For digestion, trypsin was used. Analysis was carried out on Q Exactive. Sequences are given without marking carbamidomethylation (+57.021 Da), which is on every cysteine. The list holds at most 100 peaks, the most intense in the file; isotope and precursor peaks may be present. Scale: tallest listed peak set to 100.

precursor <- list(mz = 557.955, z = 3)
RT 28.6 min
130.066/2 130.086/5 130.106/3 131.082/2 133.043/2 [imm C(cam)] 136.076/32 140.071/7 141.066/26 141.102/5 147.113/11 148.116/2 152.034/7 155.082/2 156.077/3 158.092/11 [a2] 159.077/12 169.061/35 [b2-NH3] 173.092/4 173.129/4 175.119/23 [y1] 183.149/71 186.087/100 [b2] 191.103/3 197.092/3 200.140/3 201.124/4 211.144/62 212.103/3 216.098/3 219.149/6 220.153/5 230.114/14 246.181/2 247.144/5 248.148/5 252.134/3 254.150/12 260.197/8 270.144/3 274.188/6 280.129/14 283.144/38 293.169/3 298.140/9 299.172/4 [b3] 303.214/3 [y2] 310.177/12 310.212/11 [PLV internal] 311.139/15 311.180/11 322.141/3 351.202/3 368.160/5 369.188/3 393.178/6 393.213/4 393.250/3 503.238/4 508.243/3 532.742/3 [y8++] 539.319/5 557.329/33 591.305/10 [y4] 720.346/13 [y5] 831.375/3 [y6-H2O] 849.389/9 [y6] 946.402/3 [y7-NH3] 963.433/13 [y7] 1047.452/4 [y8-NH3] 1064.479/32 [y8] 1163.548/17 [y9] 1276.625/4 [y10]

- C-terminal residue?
  That is arginine (R).

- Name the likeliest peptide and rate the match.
  ANLPLVTNEECQKR
How sure: 99%

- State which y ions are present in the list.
  y1, y2, y4, y5, y6, y7, y8, y9 and y10.